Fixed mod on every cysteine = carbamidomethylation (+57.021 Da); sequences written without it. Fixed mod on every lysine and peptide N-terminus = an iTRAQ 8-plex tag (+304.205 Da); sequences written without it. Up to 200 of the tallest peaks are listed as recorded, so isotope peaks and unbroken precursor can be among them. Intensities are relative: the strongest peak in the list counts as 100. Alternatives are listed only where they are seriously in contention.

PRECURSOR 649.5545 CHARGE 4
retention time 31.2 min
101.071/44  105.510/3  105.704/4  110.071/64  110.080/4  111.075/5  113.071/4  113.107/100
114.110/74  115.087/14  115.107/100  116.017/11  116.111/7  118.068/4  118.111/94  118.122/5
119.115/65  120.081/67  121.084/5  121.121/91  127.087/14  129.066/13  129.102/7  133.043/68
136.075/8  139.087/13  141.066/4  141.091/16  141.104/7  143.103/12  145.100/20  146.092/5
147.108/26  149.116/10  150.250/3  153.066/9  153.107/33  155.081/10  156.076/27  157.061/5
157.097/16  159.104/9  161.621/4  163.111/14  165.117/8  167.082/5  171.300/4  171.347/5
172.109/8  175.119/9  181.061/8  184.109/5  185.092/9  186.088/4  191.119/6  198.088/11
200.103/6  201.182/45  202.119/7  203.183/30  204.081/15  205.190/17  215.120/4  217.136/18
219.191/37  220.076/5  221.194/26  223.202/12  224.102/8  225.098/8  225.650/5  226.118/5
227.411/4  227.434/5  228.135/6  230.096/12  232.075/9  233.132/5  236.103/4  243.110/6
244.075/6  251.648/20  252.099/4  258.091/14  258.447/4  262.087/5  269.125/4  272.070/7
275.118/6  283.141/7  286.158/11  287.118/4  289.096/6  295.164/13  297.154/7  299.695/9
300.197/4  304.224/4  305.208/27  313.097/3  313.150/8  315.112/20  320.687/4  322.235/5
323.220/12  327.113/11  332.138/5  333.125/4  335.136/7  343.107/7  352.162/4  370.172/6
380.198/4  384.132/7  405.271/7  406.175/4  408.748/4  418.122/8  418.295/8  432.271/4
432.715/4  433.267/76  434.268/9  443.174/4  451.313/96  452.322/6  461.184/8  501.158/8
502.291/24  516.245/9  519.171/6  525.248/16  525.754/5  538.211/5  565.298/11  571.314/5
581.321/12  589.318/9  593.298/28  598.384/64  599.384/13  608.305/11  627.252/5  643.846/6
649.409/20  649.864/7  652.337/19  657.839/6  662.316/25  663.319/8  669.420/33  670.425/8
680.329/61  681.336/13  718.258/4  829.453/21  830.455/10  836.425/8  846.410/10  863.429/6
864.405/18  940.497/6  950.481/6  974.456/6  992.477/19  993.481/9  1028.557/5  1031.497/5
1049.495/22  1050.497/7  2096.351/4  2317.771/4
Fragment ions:
| m/z | ion |
|---|---|
| 101.071 | imm(Q) |
| 113.107 | reporter ion |
| 114.110 | reporter ion |
| 115.107 | reporter ion |
| 116.111 | reporter ion |
| 118.111 | reporter ion |
| 118.122 | reporter ion |
| 119.115 | reporter ion |
| 121.121 | reporter ion |
| 133.043 | imm(C(cam)) |
| 299.695 | y2^2+ |
| 300.197 | y2^2+ isotope |
| 305.208 | tag ion |
| 313.150 | PSQ internal |
| 315.112 | GPC internal |
| 370.172 | PSQG internal |
| 405.271 | a1 |
| 433.267 | b1 |
| 434.268 | b1 isotope |
| 451.313 | y1 |
| 565.298 | y7^2+ |
| 593.298 | b2 |
| 598.384 | y2 |
| 599.384 | y2 isotope |
| 627.252 | PSQGPC internal |
| 652.337 | a3 |
| 662.316 | b3-H2O |
| 663.319 | b3-H2O isotope |
| 669.420 | y3 |
| 670.425 | y3 isotope |
| 680.329 | b3 |
| 681.336 | b3 isotope |
| 718.258 | PCCTAQ internal |
| 829.453 | y4 |
| 830.455 | y4 isotope |
| 846.410 | b5-H2O |
| 864.405 | b5 |
| 974.456 | b6-H2O |
| 992.477 | b6 |
| 993.481 | b6 isotope |
| 1028.557 | y6 |
| 1031.497 | b7-H2O |
| 1049.495 | b7 |
| 1050.497 | b7 isotope |
Possible sequences:
* QCSPSQGPCCTAQCAFK (prob. 0.99)
PTMs: only the fixed ones
Elemental formula: C92[13C]14H171N31[15N]2O34S4
Theoretical neutral mass: 2594.1959 Da
Bonds covered: 12 of 16
Protein match: Disintegrin and metalloproteinase domain-containing protein 10 (ADAM10, A0A452DUH9)
Protein's organism: Capra hircus

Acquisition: The material is from Capra hircus. Conditions of this sample: strain: Anhui white goat; material: ovary; itraq mix: prepubertal and pubertal ovaries. The peptides result from digestion with trypsin. Spectra were acquired on Q Exactive HF.